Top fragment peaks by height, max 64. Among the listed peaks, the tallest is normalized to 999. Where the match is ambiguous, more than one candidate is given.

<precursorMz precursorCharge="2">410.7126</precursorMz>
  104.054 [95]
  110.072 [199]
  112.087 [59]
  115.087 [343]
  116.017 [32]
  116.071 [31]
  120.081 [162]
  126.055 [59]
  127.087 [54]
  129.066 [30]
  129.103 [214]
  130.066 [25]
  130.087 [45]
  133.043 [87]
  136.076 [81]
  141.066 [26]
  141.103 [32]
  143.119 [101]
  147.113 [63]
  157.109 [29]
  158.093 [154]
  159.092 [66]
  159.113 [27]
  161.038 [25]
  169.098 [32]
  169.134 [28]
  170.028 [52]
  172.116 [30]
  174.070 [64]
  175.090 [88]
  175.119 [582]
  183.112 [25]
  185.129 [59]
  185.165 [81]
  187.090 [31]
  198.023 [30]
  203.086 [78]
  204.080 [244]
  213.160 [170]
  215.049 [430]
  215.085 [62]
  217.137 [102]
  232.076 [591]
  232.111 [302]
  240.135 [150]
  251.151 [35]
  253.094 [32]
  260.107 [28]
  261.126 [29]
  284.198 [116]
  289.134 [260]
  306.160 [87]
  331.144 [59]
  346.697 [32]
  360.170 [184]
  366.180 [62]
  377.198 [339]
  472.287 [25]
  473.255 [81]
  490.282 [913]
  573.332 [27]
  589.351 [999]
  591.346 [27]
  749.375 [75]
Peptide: AC[Carbamidomethyl]VLAMR (near certain)
Modified residues: carbamidomethylation on C2
Precursor error: +1.4 ppm
Bond coverage: 6 of 6
Taxon: Neurospora crassa
Observed mass: 819.411 Da
Marked peaks: 104.054 (M immonium) | 112.087 (R-NH3 immonium) | 133.043 (C(cam) immonium) | 157.109 (y1-H2O) | 158.093 (y1-NH3) | 175.090 (int AM-CO) | 175.119 (y1) | 185.129 (int LA) | 185.165 (int VL-CO) | 203.086 (int AM) | 204.080 (a2) | 213.160 (int VL) | 232.076 (b2) | 232.111 (int C[Carbamidomethyl]V-CO) | 260.107 (int C[Carbamidomethyl]V) | 284.198 (int VLA) | 289.134 (y2-NH3) | 306.160 (y2) | 331.144 (b3) | 360.170 (y3-NH3) | 377.198 (y3) | 473.255 (y4-NH3) | 490.282 (y4) | 589.351 (y5) | 749.375 (y6)

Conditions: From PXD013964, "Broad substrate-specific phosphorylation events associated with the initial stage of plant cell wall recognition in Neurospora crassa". Sample species: Neurospora crassa. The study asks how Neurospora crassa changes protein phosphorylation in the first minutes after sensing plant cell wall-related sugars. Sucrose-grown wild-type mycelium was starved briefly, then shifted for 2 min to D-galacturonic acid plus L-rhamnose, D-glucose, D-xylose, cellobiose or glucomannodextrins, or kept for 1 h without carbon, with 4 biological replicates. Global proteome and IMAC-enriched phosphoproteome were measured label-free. Enzymatic digestion was performed using trypsin. Instrument: Q Exactive.